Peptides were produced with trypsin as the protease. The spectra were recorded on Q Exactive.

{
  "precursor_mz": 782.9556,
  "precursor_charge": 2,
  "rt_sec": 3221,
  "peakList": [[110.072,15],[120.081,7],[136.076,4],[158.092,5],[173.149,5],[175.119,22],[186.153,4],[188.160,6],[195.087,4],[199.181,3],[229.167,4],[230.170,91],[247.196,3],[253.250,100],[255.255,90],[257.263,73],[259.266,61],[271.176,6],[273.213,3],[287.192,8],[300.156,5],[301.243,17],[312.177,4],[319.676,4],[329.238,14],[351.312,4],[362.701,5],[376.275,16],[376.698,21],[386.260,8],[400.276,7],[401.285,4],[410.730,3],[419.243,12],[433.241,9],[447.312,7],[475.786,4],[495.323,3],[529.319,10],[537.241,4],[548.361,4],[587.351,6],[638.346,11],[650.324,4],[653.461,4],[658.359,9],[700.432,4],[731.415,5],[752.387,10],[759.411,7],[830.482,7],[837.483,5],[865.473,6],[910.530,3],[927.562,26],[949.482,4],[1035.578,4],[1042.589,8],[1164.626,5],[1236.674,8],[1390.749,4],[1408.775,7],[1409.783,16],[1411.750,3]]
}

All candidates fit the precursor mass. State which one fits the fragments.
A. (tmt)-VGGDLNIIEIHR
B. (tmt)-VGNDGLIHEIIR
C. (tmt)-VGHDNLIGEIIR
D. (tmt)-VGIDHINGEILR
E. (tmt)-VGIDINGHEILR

(C)
Matched b and y ions by option: 5 for A, 8 for B, 15 for C, 8 for D and 7 for E.

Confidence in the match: 99%
Fragment matches: 175.119 is y1 | 401.285 is y3 | 587.351 is y5 | 700.432 is y6 | 927.562 is y8 | 1042.589 is y9 | 1236.674 is y11 | 329.238 is b1 | 386.260 is b2 | 638.346 is b4 | 752.387 is b5 | 865.473 is b6 | 433.241 is b6^2 | 1035.578 is b8 | 1164.626 is b9 | 158.092 is y1-NH3 | 271.176 is y2-NH3 | 910.530 is y8-NH3 | 301.243 is a1 | 495.323 is a3 | 837.483 is a6 | 300.156 is int. IGE | 110.072 is imm. H | 230.170 is intact tag